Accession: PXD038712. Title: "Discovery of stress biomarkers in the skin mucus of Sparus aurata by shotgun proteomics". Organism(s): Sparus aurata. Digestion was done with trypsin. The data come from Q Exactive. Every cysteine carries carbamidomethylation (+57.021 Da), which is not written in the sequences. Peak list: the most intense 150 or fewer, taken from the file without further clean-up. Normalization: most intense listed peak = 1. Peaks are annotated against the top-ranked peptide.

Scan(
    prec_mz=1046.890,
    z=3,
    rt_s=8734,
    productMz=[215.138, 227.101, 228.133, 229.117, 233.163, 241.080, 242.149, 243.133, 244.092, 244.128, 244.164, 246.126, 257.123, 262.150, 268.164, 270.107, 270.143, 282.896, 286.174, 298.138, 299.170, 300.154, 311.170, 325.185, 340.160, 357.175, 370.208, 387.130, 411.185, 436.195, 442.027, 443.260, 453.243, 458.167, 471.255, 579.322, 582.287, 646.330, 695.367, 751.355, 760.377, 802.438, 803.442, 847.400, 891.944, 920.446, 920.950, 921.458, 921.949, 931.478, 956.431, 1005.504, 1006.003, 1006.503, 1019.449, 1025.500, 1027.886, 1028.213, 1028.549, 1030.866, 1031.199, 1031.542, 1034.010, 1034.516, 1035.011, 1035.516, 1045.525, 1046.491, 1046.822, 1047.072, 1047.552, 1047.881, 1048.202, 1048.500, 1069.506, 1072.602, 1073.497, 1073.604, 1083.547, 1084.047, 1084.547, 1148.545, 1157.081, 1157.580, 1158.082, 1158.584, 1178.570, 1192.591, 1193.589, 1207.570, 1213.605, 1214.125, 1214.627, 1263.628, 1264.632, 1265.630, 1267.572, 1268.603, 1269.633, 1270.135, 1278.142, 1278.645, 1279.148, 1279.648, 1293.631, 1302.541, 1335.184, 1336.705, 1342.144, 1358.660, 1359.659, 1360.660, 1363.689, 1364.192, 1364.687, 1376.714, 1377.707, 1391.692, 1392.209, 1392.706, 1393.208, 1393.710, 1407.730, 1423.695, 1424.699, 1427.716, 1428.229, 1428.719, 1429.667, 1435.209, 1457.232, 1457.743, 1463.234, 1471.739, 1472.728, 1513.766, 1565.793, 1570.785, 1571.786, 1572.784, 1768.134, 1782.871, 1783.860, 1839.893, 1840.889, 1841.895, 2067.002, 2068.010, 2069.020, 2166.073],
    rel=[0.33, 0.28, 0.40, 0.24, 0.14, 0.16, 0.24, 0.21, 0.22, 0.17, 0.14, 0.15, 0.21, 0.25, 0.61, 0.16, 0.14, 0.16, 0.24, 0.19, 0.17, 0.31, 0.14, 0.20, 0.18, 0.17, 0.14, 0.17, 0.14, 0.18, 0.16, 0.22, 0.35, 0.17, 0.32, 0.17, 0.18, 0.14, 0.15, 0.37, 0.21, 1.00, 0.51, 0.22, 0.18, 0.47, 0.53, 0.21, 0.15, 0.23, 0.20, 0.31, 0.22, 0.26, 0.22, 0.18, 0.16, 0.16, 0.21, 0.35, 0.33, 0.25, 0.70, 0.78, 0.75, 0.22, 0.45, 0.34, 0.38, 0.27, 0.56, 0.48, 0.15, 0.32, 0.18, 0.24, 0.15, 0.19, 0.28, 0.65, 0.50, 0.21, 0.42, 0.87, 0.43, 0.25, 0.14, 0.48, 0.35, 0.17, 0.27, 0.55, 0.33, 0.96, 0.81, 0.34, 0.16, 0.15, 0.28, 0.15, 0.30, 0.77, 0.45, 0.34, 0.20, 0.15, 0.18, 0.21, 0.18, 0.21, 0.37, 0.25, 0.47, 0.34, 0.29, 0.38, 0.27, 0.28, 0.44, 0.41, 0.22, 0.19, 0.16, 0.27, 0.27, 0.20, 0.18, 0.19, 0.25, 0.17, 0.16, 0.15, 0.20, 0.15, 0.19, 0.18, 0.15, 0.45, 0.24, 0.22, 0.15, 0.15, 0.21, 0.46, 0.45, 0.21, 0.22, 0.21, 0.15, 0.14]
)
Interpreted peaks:
* 215.14 = b2+
* 228.13 = int. GGI
* 244.13 = int. TAA
* 257.12 = int. AAGG
* 262.15 = y2+
* 268.16 = b3-H2O+
* 270.11 = int. GPD
* 286.17 = b3+
* 299.17 = int. AGGI
* 300.15 = int. GIE
* 325.19 = int. GIGP
* 357.18 = int. GGIE
* 443.26 = a6+
* 453.24 = b6-H2O+
* 471.26 = b6+
* 695.37 = b8-H2O+
* 802.44 = y8+
* 803.44 = y8+ iso1
* 891.94 = y17++
* 920.45 = y18++
* 920.95 = y18++ iso1
* 921.46 = y18++ iso2
* 931.48 = y9+
* 1005.50 = y20++
* 1006.00 = y20++ iso1
* 1006.50 = y20++ iso2
* 1025.50 = y21-NH3++
* 1034.01 = y21++
* 1034.52 = y21++ iso1
* 1035.01 = y21++ iso2
* 1035.52 = y21++ iso3
* 1072.60 = b11+
* 1073.60 = b11+ iso1
* 1083.55 = y22++
* 1084.05 = y22++ iso1
* 1084.55 = y22++ iso2
* 1157.08 = y23++
* 1157.58 = y23++ iso1
* 1158.08 = y23++ iso2
* 1158.58 = y23++ iso3
* 1192.59 = y11+
* 1193.59 = y11+ iso1
* 1263.63 = y12+
* 1264.63 = y12+ iso1
* 1265.63 = y12+ iso2
* 1269.63 = y25-NH3++
* 1270.14 = y25-NH3++ iso1
* 1278.14 = y25++
* 1278.65 = y25++ iso1
* 1279.15 = y25++ iso2
* 1279.65 = y25++ iso3
* 1376.71 = y13+
* 1377.71 = y13+ iso1
* 1391.69 = y28++
* 1513.77 = y14+
* 1570.79 = y15+
* 1571.79 = y15+ iso1
* 1572.78 = y15+ iso2
* 1782.87 = y17+
* 1783.86 = y17+ iso1
* 1839.89 = y18+
* 1840.89 = y18+ iso1
* 1841.90 = y18+ iso2
* 2067.00 = y21+
* 2068.01 = y21+ iso1
* 2069.02 = y21+ iso2
* 2166.07 = y22+
Peptide matches: {"ITAAGGIELFVGGIGPDGHIAFNEPGSSLVSR": 0.90}
Modifications: none; Elemental formula: C140H220N38O44; Share of listed intensity explained: 56%; Cleavages seen: 19 of 31; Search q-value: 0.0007; From protein: Glucosamine-6-phosphate isomerase (GNPDA1, A0A671WXN5); Position in protein: 125-156; Organism: Sparus aurata; Measured neutral mass: 3137.648 Da